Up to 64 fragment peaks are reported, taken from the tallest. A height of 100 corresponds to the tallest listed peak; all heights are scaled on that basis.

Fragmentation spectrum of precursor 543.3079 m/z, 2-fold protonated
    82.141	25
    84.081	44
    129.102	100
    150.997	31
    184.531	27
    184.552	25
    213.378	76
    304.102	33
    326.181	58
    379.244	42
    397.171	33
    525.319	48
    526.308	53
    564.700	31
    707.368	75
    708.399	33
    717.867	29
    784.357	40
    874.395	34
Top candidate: KLHPTTFNK
Confidence: toss-up
Observed mass: 1084.601 Da
Labelled peaks: 707.368 is y6+; 379.244 is b3+; 129.102 is y1-H2O+; 84.081 is immonium K-NH3

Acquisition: This one is from Maribacter sp. MAR_2009_72. Enzymatic digestion was performed using trypsin. Instrument and fragmentation method: Q Exactive HF, HCD.